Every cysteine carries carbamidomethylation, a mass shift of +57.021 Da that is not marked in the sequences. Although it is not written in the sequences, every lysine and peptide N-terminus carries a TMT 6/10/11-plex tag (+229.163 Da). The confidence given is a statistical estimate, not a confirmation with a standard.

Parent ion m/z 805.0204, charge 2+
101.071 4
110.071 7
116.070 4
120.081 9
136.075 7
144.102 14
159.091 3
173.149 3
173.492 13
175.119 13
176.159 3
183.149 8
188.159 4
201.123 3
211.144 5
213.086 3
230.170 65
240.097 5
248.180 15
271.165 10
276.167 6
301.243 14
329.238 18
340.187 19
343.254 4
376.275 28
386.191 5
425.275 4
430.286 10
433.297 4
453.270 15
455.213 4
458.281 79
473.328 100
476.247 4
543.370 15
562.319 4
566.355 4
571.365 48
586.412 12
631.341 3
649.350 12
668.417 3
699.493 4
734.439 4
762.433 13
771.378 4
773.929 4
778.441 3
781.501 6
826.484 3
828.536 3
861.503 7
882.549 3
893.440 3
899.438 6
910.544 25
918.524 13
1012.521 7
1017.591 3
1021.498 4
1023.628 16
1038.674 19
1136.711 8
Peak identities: y1 +K (376.275), y2 +P (473.328), y3 +I (586.412), y4 +I (699.493), y5 +E (828.536), y7 +PL (1038.674), b1 +V (329.238), b2 +E (458.281), b3 +I (571.365), b4 +P (668.417), b5 +L (781.501), b6 +E (910.544), b7 +I (1023.628), b8 +I (1136.711), a1 (301.243), a2 (430.286), a3 (543.370), a6 (882.549), internal IP-CO (183.149), internal IP (211.144), internal EIP (340.187), internal EIPL (453.270), internal PLEII (566.355), cleaved tag (230.170)
Interpretation: VEIPLEIIPK - secure, 99%
Elemental formula: C71[13C]8H135N13[15N]2O19
Calculated mass: 1608.0268 Da
Explained intensity: 68%
Observed mass: 1608.026 Da
Probable co-eluting peptide: FANSLVGVQQQLQAFNTYR (3+), giving y1 (175.119), b3 (562.319), b4 (649.350), b5 (762.433), y6 (771.378), b6 (861.503), y7 (899.438), b7 (918.524), y8 (1012.521), b8 (1017.591)

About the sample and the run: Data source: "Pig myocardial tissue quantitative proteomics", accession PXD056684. The specimen is from Sus scrofa domesticus. Recorded for this sample: strain: Large White; material: myocardial tissue. The enzyme used for digestion was trypsin. Spectra were acquired by HCD fragmentation; the instrument was Orbitrap Fusion.